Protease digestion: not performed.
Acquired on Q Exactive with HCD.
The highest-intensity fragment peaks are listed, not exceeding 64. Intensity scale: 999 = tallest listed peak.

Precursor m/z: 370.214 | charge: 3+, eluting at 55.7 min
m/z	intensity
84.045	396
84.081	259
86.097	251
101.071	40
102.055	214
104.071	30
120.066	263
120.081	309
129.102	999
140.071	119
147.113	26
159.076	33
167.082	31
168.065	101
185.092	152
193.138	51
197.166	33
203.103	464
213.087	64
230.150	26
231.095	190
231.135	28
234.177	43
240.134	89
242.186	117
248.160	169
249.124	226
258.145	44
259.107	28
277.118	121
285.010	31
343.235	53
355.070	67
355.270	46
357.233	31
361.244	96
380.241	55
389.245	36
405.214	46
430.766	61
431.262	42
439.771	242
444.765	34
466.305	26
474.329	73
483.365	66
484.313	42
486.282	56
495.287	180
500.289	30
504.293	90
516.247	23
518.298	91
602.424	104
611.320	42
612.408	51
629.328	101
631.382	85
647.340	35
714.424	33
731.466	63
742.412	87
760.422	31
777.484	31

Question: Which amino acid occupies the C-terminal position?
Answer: Residue: threonine (T).

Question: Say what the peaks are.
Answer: imm. E-H2O 84.045; imm. K-NH3 84.081; imm. L/I 86.097; y1-H2O 102.055; y1 120.066; imm. F 120.081; a2 203.103; b2-H2O 213.087; y2-H2O 230.150; b2 231.095; y2-NH3 231.135; int EK-H2O 240.134; int KI 242.186; y2 248.160; int EF-CO 249.124; int EK 258.145; int EF-H2O 259.107; int EF 277.118; y3-H2O 343.235; int KIL 355.270; y6-H2O²⁺ 357.233; y3 361.244; int FEK 405.214; y7-H2O²⁺ 430.766; y7-NH3²⁺ 431.262; y7²⁺ 439.771; y4 474.329; int KILK 483.365; int EKIL 484.313; b8-H2O²⁺ 486.282; b8²⁺ 495.287; y8²⁺ 504.293; int FEKI 518.298; y5 602.424; y6 731.466

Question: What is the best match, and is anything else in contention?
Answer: TEFEKILKT
Confidence: 99%

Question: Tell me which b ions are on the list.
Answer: b2 and b8.

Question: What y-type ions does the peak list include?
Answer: y1, y2, y3, y4, y5, y6, y7 and y8.